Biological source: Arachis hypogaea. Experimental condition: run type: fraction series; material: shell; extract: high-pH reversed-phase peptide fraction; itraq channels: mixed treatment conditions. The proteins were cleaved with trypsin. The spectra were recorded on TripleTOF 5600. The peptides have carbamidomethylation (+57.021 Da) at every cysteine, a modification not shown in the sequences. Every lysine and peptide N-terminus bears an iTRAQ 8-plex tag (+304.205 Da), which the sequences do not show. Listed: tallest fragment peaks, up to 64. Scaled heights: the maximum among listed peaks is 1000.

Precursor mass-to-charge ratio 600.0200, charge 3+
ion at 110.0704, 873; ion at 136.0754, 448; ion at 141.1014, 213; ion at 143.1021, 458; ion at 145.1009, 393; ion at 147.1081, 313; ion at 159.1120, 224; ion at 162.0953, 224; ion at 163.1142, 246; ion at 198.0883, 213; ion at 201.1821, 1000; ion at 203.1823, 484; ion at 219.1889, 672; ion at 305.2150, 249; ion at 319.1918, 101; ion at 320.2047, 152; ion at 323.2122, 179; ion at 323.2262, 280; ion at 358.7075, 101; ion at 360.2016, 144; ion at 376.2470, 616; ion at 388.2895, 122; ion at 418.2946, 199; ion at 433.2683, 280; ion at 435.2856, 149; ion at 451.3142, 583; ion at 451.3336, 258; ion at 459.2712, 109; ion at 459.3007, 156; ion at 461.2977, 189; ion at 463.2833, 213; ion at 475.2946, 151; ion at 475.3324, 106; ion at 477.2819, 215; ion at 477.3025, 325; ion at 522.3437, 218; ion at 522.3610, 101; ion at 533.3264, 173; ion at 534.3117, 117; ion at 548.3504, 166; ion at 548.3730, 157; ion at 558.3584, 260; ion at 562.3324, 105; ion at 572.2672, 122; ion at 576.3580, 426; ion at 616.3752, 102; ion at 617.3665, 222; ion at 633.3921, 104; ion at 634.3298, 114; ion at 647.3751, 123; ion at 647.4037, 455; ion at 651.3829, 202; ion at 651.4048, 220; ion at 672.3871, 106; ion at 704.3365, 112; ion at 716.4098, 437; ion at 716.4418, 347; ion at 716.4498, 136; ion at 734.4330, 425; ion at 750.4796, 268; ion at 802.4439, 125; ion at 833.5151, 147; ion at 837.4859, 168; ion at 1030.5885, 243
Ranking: {"ATVASVQSVEAK": "99%"}
Mods: only the fixed ones
Formula: C64[13C]14H136N20[15N]2O25
Precursor error: -4.2 ppm
Observed mass: 1797.038 Da
Peak annotations:
ion	m/z
tag ion	305.2150
b1	376.2470
y1	451.3142
b2	477.3025
y2	522.3610
a3	548.3730
b3-H2O	558.3584
b3	576.3580
y3-H2O	633.3921
b4	647.4037
y3	651.4048
b5	734.4330
y4	750.4796
b6	833.5151
y5	837.4859
b8-H2O	1030.5885